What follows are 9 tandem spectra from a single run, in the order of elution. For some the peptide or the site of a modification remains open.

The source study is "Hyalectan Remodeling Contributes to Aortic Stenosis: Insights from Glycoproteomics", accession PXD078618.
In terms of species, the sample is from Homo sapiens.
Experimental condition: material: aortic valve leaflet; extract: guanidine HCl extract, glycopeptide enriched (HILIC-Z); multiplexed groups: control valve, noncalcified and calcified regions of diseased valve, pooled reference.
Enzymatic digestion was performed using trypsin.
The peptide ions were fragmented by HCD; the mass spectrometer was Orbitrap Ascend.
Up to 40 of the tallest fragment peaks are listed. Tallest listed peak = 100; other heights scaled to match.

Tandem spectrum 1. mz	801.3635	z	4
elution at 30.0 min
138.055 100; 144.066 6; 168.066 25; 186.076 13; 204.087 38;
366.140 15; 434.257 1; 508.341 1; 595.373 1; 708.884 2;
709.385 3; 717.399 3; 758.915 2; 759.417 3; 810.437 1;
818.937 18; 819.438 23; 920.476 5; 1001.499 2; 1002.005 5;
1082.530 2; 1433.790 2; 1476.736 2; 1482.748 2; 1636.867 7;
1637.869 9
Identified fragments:
- HexNAc fragment oxonium, 138.06
- HexNAc fragment oxonium, 144.07
- HexNAc-2H2O oxonium, 168.07
- HexNAc-H2O oxonium, 186.08
- HexNAc oxonium, 204.09
- HexHexNAc oxonium, 366.14
- b1, 434.26
- y2, 508.34
- y3, 595.37
- Y0++, 717.40
- Y1++, 818.94
- Y1++ 13C, 819.44
- Y2++, 920.48
- Y3++, 1001.50
- Y4++, 1082.53
- Y0, 1433.79
- Y1, 1636.87
- Y1 13C, 1637.87
Top candidate: (tmtpro)-ENGSFSGK(tmtpro) plus an N-glycan near 1769 Da; its composition is open, 90%

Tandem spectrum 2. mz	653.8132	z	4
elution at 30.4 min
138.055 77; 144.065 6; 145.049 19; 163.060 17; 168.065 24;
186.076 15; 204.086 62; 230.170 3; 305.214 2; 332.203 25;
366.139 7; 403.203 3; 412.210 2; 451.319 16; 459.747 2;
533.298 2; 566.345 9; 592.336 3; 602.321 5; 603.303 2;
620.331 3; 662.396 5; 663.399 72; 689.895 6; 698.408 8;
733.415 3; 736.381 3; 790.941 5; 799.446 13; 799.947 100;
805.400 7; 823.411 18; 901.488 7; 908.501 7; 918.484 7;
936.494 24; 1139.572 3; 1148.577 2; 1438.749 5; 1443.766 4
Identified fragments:
- HexNAc fragment oxonium, 138.06
- HexNAc fragment oxonium, 144.07
- HexNAc-2H2O oxonium, 168.07
- HexNAc-H2O oxonium, 186.08
- HexNAc oxonium, 204.09
- tag ion, 305.21
- y3++, 332.20
- HexHexNAc oxonium, 366.14
- y1, 451.32
- b2, 533.30
- y2, 566.35
- a3, 592.34
- b3-H2O, 602.32
- b3-NH3, 603.30
- b3, 620.33
- y3, 663.40
- Y0++, 698.41
- b4, 733.42
- Y1++, 799.95
- Y2++, 901.49
Top candidate: (tmtpro)-N(HexNAc2Hex5)NSIPDK(tmtpro), 90%
Molecular formula: C94[13C]14H180N14[15N]4O54; Monoisotopic mass: 2611.2243 Da; Backbone bonds with an ion: 5 of 6

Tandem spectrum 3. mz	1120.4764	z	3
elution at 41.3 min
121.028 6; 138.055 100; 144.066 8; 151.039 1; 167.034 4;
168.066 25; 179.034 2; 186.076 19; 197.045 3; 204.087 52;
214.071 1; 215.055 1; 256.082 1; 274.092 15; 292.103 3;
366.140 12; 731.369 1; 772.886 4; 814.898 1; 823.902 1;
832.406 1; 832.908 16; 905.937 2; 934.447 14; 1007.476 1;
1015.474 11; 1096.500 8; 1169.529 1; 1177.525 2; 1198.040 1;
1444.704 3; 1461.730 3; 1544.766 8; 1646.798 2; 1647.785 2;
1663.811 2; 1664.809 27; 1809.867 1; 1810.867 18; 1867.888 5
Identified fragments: none made
Top candidate: unidentified

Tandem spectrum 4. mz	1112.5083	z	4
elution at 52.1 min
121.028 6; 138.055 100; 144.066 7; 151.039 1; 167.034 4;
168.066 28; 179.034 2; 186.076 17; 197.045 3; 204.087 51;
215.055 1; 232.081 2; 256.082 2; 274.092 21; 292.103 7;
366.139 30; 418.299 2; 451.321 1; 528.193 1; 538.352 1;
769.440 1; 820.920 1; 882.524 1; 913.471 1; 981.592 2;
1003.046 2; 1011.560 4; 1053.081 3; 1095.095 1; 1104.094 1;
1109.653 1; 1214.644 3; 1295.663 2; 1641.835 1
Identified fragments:
- HexNAc fragment oxonium, 138.06
- HexNAc fragment oxonium, 144.07
- HexNAc-2H2O oxonium, 168.07
- HexNAc-H2O oxonium, 186.08
- HexNAc oxonium, 204.09
- NeuAc-H2O oxonium, 274.09
- NeuAc oxonium, 292.10
- HexHexNAc oxonium, 366.14
- b1, 418.30
- y1, 451.32
- Hex2HexNAc oxonium, 528.19
- y2, 538.35
- b4, 769.44
- b5, 882.52
- y5, 913.47
- b6, 981.59
- Y0++, 1011.56
- b7, 1109.65
- Y2++, 1214.64
- Y3++, 1295.66
Top candidate: (tmtpro)-ITYSIVQTNC(cam)SK(tmtpro), glycosylated (about 2425 Da of glycan, composition uncertain), 90%

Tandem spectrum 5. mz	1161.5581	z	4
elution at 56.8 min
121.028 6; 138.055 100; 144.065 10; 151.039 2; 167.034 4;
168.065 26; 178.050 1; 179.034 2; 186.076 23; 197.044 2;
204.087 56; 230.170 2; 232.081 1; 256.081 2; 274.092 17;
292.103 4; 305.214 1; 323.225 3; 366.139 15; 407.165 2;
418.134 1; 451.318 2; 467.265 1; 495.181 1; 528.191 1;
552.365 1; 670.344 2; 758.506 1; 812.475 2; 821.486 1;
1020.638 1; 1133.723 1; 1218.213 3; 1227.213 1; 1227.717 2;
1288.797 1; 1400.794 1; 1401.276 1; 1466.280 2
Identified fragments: none made
Top candidate: no peptide assigned

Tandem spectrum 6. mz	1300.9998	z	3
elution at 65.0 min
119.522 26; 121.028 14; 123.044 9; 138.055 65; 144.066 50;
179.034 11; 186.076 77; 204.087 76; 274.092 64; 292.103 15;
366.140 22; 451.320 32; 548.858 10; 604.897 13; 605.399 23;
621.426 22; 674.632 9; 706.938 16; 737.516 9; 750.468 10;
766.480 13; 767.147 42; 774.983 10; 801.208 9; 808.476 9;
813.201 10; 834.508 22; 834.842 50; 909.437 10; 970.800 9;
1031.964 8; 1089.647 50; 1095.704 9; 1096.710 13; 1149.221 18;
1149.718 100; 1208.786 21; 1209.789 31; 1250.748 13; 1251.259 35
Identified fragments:
- HexNAc fragment oxonium, 138.06
- HexNAc fragment oxonium, 144.07
- HexNAc-H2O oxonium, 186.08
- HexNAc oxonium, 204.09
- NeuAc-H2O oxonium, 274.09
- NeuAc oxonium, 292.10
- HexHexNAc oxonium, 366.14
- y1, 451.32
- b6++, 604.90
- y3, 621.43
- b1, 737.52
- y4, 750.47
- Y0+++, 766.48
- y7, 1089.65
- b5, 1095.70
- Y0++, 1149.22
- b6, 1208.79
- b6 13C, 1209.79
- Y1++, 1250.75
- Y1++ 13C, 1251.26
Top candidate: (tmtpro)-K(tmtpro)SATVIPEIEGIK(tmtpro) plus O-linked sugar of composition HexNAc2Hex2NeuAc3 (+1603.551 Da), site not determined, 90%

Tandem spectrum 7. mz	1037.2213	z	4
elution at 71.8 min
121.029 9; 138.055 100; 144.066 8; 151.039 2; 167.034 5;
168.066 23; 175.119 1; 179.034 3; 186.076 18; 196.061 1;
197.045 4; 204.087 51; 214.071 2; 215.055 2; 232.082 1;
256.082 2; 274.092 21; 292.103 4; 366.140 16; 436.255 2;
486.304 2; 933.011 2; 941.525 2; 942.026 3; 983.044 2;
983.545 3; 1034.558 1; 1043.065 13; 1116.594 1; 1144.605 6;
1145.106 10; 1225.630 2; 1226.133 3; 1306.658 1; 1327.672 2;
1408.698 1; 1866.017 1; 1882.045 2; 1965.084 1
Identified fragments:
- HexNAc fragment oxonium, 138.06
- HexNAc fragment oxonium, 144.07
- HexNAc-2H2O oxonium, 168.07
- y1, 175.12
- HexNAc-H2O oxonium, 186.08
- HexNAc oxonium, 204.09
- HexHexNAc oxonium, 366.14
- b1, 436.26
- y4, 486.30
- Y0++, 941.53
- Y0++ 13C, 942.03
- Y1++, 1043.07
- Y2++, 1144.61
- Y2++ 13C, 1145.11
- Y3++, 1225.63
- Y3++ 13C, 1226.13
- Y4++, 1306.66
- Y0, 1882.05
Top candidate: (tmtpro)-MIENGSLSFLPTLR with an N-glycan of about 2264 Da, composition not settled, 90%

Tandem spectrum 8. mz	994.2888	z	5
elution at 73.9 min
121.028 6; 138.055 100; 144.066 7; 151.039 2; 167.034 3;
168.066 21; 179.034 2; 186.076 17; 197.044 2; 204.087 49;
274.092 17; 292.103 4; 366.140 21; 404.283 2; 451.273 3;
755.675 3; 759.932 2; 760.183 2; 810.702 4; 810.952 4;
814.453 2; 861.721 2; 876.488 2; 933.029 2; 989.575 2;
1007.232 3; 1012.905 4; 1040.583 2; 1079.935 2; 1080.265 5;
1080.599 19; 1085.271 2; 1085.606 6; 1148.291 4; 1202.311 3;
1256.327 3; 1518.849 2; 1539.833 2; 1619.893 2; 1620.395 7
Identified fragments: none made
Top candidate: no reliable match

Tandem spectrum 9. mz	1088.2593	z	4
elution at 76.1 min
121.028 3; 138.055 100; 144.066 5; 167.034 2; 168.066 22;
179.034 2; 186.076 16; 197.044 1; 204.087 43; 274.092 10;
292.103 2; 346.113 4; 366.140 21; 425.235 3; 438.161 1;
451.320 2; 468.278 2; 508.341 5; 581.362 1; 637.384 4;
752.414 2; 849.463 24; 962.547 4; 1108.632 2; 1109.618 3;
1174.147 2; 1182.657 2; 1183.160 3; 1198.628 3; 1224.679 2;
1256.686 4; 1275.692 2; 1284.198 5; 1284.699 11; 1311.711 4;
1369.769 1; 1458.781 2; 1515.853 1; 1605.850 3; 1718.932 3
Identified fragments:
- HexNAc fragment oxonium, 138.06
- HexNAc fragment oxonium, 144.07
- HexNAc-2H2O oxonium, 168.07
- HexNAc-H2O oxonium, 186.08
- HexNAc oxonium, 204.09
- NeuAc-H2O oxonium, 274.09
- NeuAc oxonium, 292.10
- HexHexNAc oxonium, 366.14
- y5++, 425.24
- y1, 451.32
- b1, 468.28
- y2, 508.34
- b2, 581.36
- y3, 637.38
- y5, 849.46
- y6, 962.55
- b8, 1108.63
- y7, 1109.62
- Y0++, 1182.66
- Y0++ 13C, 1183.16
- y8, 1256.69
- Y1++, 1284.20
- Y1++ 13C, 1284.70
- y9, 1369.77
- b11, 1515.85
Top candidate: (tmtpro)-YLGNATAIFFLPDEGK(tmtpro) plus an N-glycan near 1986 Da; its composition is open, 90%